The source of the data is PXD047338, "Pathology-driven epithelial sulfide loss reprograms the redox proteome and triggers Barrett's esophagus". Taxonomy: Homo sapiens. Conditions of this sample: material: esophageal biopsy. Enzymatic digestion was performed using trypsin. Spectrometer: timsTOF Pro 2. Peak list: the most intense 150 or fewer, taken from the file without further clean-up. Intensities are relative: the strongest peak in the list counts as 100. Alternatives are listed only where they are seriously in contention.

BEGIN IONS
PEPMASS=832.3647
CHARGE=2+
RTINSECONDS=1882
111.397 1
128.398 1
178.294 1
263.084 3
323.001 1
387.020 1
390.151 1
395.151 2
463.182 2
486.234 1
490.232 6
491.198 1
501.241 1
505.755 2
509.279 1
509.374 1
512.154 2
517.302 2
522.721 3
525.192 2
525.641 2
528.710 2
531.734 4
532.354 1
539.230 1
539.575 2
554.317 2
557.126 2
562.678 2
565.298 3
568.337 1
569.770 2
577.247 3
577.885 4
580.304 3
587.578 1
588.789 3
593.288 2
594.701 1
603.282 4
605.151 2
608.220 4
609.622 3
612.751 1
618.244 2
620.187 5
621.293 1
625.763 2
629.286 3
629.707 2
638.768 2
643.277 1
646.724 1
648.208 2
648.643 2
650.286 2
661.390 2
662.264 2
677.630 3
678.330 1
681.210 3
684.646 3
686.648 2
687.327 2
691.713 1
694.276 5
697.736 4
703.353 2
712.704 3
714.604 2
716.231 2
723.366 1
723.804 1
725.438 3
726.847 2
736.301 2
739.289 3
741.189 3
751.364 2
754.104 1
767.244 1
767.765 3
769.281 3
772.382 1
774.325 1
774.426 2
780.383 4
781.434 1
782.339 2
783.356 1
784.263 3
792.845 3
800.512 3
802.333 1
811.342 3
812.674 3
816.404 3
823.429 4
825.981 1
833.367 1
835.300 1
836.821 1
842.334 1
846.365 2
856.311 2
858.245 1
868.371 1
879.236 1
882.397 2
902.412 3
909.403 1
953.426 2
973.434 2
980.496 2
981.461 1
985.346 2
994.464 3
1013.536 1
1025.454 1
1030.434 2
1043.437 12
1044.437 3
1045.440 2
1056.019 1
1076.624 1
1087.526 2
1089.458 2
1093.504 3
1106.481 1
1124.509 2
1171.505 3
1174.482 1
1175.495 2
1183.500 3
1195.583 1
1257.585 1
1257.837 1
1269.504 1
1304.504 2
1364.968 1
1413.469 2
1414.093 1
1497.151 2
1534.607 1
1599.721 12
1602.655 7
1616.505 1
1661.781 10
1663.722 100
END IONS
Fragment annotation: y6 at 774.325 | y9 +PDG at 1043.437 | y11 +TL at 1257.585 | y11^2+ at 629.286 | b5 at 621.293 | b10 at 1174.482 | y10-H2O^2+ at 569.770 | b5-H2O at 603.282 | b13-H2O^2+ at 736.301 | prec at 1663.722 | y9 iso1 at 1044.437 | y9 iso2 at 1045.440
Peptide call: DYQTLPDGHM[Oxidation]PAM[Oxidation]R (prob. 60%)